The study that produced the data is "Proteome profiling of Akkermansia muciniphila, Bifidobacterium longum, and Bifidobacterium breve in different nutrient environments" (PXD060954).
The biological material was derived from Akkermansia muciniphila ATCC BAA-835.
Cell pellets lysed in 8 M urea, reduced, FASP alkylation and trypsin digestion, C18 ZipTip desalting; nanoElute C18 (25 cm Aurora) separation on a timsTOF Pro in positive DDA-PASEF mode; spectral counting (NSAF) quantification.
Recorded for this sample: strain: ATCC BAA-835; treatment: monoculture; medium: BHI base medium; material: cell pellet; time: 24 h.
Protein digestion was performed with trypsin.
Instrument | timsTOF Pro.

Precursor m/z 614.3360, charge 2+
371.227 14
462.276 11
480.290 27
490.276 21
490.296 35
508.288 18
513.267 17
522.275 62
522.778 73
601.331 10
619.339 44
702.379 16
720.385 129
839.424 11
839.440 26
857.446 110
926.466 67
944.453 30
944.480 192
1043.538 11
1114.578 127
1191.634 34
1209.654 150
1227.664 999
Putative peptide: LAVSHTETTLR
P(correct): 0.99
Alternative assignments: none
Mods: none
Precursor mass error: -3.6 ppm
Share of listed intensity explained: 90%
Protein match: Uncharacterized protein (Amuc_0677, B2UPX9)
Organism: Akkermansia muciniphila
Precursor neutral mass: 1226.657 Da
Peaks accounted for:
371.227 14 b4
462.276 11 ?
480.290 27 a5
490.276 21 b5-H2O
490.296 35 y4
508.288 18 b5
513.267 17 y9-H2O++
522.275 62 y9++
522.778 73 y9++ isotope
601.331 10 y5-H2O
619.339 44 y5
702.379 16 y6-H2O
720.385 129 y6
839.424 11 b8
839.440 26 y7-H2O
857.446 110 y7
926.466 67 y8-H2O
944.453 30 ?
944.480 192 y8
1043.538 11 y9
1114.578 127 y10
1191.634 34 ?
1209.654 150 ?
1227.664 999 precursor